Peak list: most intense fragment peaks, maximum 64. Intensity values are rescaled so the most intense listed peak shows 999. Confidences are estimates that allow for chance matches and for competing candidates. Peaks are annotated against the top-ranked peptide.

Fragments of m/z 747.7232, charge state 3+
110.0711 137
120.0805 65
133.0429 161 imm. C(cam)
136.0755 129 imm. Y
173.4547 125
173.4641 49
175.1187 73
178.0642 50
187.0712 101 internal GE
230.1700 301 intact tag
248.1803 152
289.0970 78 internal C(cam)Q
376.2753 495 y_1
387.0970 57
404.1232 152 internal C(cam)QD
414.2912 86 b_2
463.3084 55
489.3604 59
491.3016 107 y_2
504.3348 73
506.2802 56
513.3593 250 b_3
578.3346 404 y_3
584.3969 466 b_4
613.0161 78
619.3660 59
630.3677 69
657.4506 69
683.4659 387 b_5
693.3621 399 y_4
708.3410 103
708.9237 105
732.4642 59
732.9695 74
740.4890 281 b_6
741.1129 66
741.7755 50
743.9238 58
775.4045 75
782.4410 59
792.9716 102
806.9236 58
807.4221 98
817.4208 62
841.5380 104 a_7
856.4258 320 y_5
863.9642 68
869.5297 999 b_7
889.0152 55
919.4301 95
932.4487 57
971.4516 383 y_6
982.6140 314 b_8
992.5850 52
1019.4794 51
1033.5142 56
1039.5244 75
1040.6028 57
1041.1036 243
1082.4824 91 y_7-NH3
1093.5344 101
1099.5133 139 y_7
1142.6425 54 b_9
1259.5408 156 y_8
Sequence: (tmt)-ALVAVGEIC(cam)QDYDSDK(tmt)
Estimated confidence: 0.99
Lower-ranked matches: none in contention
Chemical formula: C91[13C]8H159N21[15N]2O33S
Theoretical neutral mass: 2240.1400 Da
Order not shown by the fragments: A1-L2

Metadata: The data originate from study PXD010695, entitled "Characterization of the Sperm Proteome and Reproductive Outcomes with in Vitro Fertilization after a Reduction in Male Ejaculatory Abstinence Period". The analysed material came from Homo sapiens. Recorded for this sample: material: sperm from semen; clinical group: normal. Enzyme used for proteolysis: trypsin. MS instrument: Orbitrap Fusion | fragmentation: HCD.